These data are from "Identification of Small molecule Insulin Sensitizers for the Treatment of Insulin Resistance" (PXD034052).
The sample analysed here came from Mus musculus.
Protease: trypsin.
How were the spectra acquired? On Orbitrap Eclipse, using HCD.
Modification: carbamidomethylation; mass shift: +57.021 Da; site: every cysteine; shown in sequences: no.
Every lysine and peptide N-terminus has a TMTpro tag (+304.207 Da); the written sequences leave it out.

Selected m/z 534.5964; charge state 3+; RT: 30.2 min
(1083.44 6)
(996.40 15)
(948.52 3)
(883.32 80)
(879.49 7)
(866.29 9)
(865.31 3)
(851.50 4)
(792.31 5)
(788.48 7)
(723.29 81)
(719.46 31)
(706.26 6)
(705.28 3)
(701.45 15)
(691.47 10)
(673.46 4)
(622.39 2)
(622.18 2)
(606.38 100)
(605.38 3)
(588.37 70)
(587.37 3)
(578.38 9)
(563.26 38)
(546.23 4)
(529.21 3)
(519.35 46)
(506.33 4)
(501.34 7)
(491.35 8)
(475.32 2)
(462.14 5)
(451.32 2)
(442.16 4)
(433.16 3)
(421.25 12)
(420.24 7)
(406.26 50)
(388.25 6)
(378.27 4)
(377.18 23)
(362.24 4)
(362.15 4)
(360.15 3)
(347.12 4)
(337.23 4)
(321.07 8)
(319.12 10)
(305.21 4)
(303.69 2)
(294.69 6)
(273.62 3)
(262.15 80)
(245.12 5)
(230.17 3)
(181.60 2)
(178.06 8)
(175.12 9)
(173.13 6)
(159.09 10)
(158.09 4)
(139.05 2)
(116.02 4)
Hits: {"TISLCCWDSR": 0.99}
Monoisotopic mass: 1600.7662 Da | Share of listed intensity explained: 88% | Backbone bonds with an ion: 9 of 9 | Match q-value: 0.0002 | Source protein: Cleavage stimulation factor subunit 1 (Cstf1, Q99LC2) | Residues: 375-384 | Measured neutral mass: 1600.767 Da | Stretches of unproven order: none
Fragment assignments:
y1	175.12
y2	262.15
y3	377.18
y4	563.26
y5	723.29
y5^2	362.15
y6	883.32
y6^2	442.16
y7	996.40
y8	1083.44
b1	406.26
b2	519.35
b3	606.38
b4	719.46
b5	879.49
y1-NH3	158.09
y2-NH3	245.12
y3-NH3	360.15
y4-NH3	546.23
y4-NH3^2	273.62
y5-H2O	705.28
y5-NH3	706.26
y6-H2O	865.31
y6-NH3	866.29
y6-H2O^2	433.16
b2-H2O	501.34
b3-H2O	588.37
b4-H2O	701.45
a1	378.27
a2	491.35
a3	578.38
a4	691.47
a5	851.50
CW-CO internal	319.12
CC internal	321.07
CW internal	347.12
CWD internal	462.14
CCWD internal	622.18
Imm-W	159.09
cleaved tag	305.21